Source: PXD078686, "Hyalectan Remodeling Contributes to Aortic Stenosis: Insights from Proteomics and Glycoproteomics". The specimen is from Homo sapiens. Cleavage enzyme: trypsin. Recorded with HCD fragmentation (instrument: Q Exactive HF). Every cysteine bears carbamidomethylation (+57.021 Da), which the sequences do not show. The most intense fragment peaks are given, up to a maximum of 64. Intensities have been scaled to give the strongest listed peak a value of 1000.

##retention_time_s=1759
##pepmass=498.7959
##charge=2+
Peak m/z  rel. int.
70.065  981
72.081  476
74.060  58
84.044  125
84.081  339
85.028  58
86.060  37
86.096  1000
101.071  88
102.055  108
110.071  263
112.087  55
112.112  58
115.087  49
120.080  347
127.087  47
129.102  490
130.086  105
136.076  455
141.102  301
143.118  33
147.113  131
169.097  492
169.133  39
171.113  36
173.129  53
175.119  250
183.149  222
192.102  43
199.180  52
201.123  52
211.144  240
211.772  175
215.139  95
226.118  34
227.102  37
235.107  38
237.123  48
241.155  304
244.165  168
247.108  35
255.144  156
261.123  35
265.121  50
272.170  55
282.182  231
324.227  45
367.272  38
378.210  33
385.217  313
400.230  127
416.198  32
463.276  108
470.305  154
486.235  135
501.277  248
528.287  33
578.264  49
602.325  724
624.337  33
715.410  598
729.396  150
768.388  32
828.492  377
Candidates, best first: {"APLLTTGAPR": "very high"}
PTMs: none
Error: +0.9 ppm
Share of listed intensity explained: 54%
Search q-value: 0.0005
Protein match: Soluble scavenger receptor cysteine-rich domain-containing protein SSC5D (SSC5D, A1L4H1)
Measured neutral mass: 995.577 Da
Order taken from the database: G7-A8
Peak identities:
y1 175.119
y2 272.170
y4 400.230
y5 501.277
y6 602.325
y7 715.410
y8 828.492
y9^2+ 463.276
b2 169.097
b3 282.182
y2-17 255.144
a2 141.102
PL-28 internal 183.149
PL internal 211.144
LT internal 215.139
GAP internal 226.118
PLL internal 324.227
immonium P 70.065
immonium T 74.060
immonium L/I 86.096
immonium R-17 112.087